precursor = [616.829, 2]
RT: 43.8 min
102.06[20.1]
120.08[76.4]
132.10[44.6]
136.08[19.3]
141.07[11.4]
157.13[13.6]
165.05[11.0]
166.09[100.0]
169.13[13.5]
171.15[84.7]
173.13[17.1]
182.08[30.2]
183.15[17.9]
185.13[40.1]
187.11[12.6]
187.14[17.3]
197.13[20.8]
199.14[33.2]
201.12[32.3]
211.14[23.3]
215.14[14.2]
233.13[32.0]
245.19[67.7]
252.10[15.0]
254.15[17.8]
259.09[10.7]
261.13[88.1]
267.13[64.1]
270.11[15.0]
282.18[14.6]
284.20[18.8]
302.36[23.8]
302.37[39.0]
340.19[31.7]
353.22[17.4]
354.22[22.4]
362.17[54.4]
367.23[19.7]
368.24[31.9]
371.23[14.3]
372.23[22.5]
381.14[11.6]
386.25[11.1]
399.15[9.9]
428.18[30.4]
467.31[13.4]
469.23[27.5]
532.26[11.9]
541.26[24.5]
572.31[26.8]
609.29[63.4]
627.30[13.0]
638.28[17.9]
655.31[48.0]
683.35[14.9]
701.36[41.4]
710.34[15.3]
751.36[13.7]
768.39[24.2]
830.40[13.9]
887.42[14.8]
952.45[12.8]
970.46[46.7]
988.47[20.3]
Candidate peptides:
  M(+15.99)LTPLEEGTIL (prob. 0.50)
  M(+15.99)LTPLEEGTII (prob. 0.50)
Observed mass: 1231.643 Da
Matched peaks for the leading candidate:
mz,ion
261.13,b(2)
245.19,y(2)
362.17,b(3)
970.46,b(9)-H2O
132.10,y(1)
701.36,b(6)
233.13,a(2)
340.19,internal PLE
469.23,internal PLEE
572.31,b(5)
197.13,b(2)-CH4SO
988.47,b(9)
102.06,immonium E
683.35,b(6)-H2O
887.42,b(8)
830.40,b(7)
627.30,internal PLEEGT

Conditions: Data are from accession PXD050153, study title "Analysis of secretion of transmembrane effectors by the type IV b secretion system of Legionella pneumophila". Biological source: Legionella pneumophila. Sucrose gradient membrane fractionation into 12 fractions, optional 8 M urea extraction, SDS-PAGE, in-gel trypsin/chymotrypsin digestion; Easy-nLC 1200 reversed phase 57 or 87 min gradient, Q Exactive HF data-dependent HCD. Proteolysis: trypsin. Method used for fragmentation: HCD.